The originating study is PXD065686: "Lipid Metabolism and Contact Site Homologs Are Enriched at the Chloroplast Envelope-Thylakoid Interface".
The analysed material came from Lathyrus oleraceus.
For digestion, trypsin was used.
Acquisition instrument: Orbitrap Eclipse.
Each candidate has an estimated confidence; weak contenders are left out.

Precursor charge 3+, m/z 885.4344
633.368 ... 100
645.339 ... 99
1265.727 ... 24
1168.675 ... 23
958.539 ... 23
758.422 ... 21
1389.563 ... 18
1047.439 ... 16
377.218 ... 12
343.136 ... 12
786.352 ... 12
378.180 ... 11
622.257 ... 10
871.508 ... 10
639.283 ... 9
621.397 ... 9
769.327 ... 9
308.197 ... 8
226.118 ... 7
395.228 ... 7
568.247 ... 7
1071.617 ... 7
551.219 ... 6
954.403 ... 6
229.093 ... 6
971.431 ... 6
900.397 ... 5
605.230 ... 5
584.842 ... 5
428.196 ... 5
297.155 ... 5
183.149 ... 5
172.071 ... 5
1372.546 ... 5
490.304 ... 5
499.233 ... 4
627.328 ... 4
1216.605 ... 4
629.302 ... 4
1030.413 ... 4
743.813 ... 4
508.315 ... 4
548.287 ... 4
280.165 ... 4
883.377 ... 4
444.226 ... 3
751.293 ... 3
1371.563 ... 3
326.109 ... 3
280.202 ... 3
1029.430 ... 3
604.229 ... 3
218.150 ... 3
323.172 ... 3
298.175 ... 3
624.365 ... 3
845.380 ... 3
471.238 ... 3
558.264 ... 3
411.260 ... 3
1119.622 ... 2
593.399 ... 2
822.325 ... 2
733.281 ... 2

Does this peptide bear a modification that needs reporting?
Yes, record carbamidomethylation on C24.

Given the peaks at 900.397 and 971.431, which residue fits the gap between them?
The observed gap, 71.034, agrees with the residue mass of alanine (A), 71.037.

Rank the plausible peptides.
NGGNPQAFNATDSDPPLSLLPGLC[+57.0215]AK, firm, 99%

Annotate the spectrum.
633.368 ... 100 y12 2+
645.339 ... 99 y6
1265.727 ... 24 y12
1168.675 ... 23 y11
958.539 ... 23 y9
758.422 ... 21 y7
1389.563 ... 18 b14
1047.439 ... 16 n/a
377.218 ... 12 n/a
343.136 ... 12 b4
786.352 ... 12 b8
378.180 ... 11 y3
622.257 ... 10 b7-NH3
871.508 ... 10 y8
639.283 ... 9 b7
621.397 ... 9 PPLSLL internal
769.327 ... 9 b8-NH3
308.197 ... 8 PPL internal
226.118 ... 7 PQ internal
395.228 ... 7 PPLS internal
568.247 ... 7 b6
1071.617 ... 7 y10
551.219 ... 6 b6-NH3
954.403 ... 6 b10-NH3
229.093 ... 6 b3
971.431 ... 6 b10
900.397 ... 5 b9
605.230 ... 5 n/a
584.842 ... 5 y11 2+
428.196 ... 5 PGLC[+57.0215] internal
297.155 ... 5 PQA internal
183.149 ... 5 n/a
172.071 ... 5 b2
1372.546 ... 5 b14-NH3
490.304 ... 5 n/a
499.233 ... 4 PGLC[+57.0215]A internal
627.328 ... 4 n/a
1216.605 ... 4 n/a
629.302 ... 4 PQAFNA internal
1030.413 ... 4 n/a
743.813 ... 4 n/a
508.315 ... 4 PPLSL internal
548.287 ... 4 y5
280.165 ... 4 PLS-H2O internal
883.377 ... 4 n/a
444.226 ... 3 PQAF internal
751.293 ... 3 n/a
1371.563 ... 3 b14-H2O
326.109 ... 3 b4-NH3
280.202 ... 3 n/a
1029.430 ... 3 n/a
604.229 ... 3 n/a
218.150 ... 3 y2
323.172 ... 3 y6 2+
298.175 ... 3 PLS internal
624.365 ... 3 y12-H2O 2+
845.380 ... 3 n/a
471.238 ... 3 n/a
558.264 ... 3 PQAFN internal
411.260 ... 3 PLSL internal
1119.622 ... 2 n/a
593.399 ... 2 n/a
822.325 ... 2 n/a
733.281 ... 2 n/a

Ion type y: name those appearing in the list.
y2, y3, y5, y6, y7, y8, y9, y10, y11 and y12.